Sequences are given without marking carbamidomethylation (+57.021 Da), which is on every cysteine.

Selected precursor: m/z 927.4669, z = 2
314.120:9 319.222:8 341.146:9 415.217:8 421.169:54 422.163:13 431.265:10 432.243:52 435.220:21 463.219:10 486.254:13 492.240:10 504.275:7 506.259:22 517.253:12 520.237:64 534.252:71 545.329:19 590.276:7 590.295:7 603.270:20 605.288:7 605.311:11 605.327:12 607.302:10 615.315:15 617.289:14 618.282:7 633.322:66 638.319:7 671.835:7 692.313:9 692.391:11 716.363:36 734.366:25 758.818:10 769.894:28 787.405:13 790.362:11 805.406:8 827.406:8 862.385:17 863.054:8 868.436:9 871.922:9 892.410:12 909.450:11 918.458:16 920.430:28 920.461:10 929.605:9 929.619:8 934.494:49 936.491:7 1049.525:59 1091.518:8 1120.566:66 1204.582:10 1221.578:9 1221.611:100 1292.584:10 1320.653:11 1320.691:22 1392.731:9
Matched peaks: 415.217 = y4-NH3 | 421.169 = int(SDFA) | 432.243 = y4 | 435.220 = a4 | 463.219 = b4 | 506.259 = a5 | 534.252 = b5 | 545.329 = y5 | 605.327 = a6 | 615.315 = b6-H2O | 633.322 = b6 | 692.391 = y6 | 716.363 = b7-H2O | 734.366 = b7 | 769.894 = y15^2+ | 787.405 = b8-H2O | 805.406 = b8 | 827.406 = y16^2+ | 918.458 = precursor-H2O^2+ | 920.430 = b9 | 934.494 = y9 | 1049.525 = y10 | 1091.518 = b11 | 1120.566 = y11 | 1204.582 = y12-NH3 | 1221.611 = y12 | 1292.584 = b13-NH3 | 1320.691 = y13
Peptide: ISDFAVTADGNAFIGDIK
Posterior probability: 99%
Alternatives: none
Mods: none; Calculated mass: 1852.9207 Da; Matched intensity: 67%; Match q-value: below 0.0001; Protein match: Inter-alpha-trypsin inhibitor heavy chain H1 (ITIH1, P19827); Protein positions: 97-114; Organism: Homo sapiens; Measured neutral mass: 1852.919 Da

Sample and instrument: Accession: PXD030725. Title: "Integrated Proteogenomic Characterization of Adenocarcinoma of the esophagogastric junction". Sample: Homo sapiens. Sample details: material: esophagogastric junction tissue. Enzymatic digestion was performed using trypsin. The instrument was autoflex.